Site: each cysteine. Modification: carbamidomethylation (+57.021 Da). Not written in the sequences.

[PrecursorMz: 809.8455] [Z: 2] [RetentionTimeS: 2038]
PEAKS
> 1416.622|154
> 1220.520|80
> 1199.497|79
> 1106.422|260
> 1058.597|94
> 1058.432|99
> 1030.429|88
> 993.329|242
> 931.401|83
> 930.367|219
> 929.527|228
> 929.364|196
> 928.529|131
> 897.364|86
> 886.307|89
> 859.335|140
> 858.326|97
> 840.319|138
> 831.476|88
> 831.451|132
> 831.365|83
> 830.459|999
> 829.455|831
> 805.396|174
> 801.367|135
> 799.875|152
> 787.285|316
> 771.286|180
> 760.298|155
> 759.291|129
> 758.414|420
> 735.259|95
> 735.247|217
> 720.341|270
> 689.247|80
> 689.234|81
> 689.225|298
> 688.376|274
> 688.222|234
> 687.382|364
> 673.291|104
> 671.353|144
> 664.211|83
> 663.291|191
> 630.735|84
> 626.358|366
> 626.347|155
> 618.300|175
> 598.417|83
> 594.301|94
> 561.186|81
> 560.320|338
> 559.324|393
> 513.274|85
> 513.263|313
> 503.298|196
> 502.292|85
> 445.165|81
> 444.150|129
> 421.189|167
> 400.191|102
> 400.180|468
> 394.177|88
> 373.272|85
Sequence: NVDAILEEY(ph)ANCK
Assignment confidence: 90%
Not ruled out: nothing close
Modified residues: phosphorylation on Y9
Formula: C65H104N17O27PS
Monoisotopic mass: 1617.6746 Da
Explained intensity: 14%
Species: Homo sapiens
Observed mass: 1617.676 Da
Stretches of unproven order: N1-A4, Y9-A10, N11-K13
Peak assignments: b4 at 400.180; b5 at 513.263; y8 at 1106.422; y7 at 993.329; y3 at 421.189; b6 at 626.347; y5 at 735.259

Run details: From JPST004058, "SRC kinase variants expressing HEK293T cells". The analysed material came from Homo sapiens. Experimental condition: strain: HEK293T; material: cell lysate; extract: TiO2 phosphopeptide enrichment. Peptides were generated by digestion with trypsin.